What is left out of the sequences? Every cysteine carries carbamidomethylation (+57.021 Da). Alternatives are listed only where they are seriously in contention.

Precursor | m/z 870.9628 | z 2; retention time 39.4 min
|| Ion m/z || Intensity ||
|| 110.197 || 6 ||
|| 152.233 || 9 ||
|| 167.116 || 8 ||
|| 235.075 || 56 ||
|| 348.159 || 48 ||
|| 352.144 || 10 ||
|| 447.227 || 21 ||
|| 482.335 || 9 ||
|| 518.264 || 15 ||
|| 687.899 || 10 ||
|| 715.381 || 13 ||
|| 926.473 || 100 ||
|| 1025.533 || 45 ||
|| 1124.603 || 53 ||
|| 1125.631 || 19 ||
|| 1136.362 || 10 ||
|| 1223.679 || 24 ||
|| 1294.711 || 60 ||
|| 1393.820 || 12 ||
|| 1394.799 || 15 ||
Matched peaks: {"y6": 715.381, "y8 +PN": 926.473, "y9 +V": 1025.533, "y10 +V": 1124.603, "y11 +V": 1223.679, "y12 +A": 1294.711, "b2 +SM(ox)": 235.075, "b3 +L": 348.159, "b4 +V": 447.227, "b5 +A": 518.264}
Ranking:
#1 SM(ox)LVAVVVPNPETVNR (confidence 90%)
Modifications: oxidation on M2
Chemical formula: C75H129N21O24S
Mass error: -7.4 ppm
Intensity explained: 80%
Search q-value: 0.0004

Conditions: Derived from Arabidopsis thaliana. Conditions of this sample: treatment: anti-FLAG immunoprecipitation. The proteins had been digested by trypsin. Fragmentation by HCD; spectra measured on Orbitrap Fusion Lumos.